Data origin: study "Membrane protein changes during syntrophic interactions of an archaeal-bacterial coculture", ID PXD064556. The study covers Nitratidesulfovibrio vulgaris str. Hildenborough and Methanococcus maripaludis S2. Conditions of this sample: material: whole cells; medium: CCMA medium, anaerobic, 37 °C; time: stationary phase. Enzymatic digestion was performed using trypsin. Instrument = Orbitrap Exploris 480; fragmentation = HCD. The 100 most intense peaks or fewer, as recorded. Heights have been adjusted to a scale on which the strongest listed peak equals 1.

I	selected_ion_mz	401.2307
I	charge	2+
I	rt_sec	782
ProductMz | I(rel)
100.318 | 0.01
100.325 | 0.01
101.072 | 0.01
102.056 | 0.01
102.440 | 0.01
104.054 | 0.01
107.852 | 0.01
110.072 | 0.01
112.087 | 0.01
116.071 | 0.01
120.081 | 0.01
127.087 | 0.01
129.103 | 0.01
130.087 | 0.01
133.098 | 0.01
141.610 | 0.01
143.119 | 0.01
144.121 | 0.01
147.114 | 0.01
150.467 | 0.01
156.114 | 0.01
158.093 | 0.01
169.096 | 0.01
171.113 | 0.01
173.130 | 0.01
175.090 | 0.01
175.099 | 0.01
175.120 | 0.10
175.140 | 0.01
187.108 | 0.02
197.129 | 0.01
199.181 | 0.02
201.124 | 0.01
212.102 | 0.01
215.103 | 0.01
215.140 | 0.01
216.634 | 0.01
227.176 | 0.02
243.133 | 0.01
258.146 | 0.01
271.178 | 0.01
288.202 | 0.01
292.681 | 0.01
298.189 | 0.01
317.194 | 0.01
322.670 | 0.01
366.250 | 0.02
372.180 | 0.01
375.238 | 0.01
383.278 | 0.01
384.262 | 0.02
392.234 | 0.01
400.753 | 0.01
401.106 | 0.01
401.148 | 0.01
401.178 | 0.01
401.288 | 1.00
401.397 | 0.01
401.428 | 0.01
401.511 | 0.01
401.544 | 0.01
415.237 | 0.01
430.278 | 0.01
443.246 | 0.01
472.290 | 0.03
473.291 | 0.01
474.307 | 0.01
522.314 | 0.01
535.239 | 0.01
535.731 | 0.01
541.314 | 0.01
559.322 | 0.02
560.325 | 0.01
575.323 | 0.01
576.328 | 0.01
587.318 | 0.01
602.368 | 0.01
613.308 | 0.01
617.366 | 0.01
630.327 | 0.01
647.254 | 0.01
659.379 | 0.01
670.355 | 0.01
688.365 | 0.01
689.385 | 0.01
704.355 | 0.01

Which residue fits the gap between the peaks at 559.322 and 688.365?
They sit 129.043 apart, and that matches glutamate (E) (residue mass 129.043).

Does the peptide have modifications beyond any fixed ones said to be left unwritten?
No, none.

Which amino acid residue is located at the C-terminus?
R, that is, arginine.

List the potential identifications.
  LEELAAR (0.95)

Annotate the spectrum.
immonium E at 102.056 | immonium R-NH3 at 112.087 | y1-NH3 at 158.093 | y1 at 175.120 | a2 at 215.140 | b2 at 243.133 | y3 at 317.194 | b3 at 372.180 | y4 at 430.278 | y5-H2O at 541.314 | y5 at 559.322 | y5 iso1 at 560.325 | y6-H2O at 670.355 | y6 at 688.365

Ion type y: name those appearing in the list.
y1, y3, y4, y5 and y6.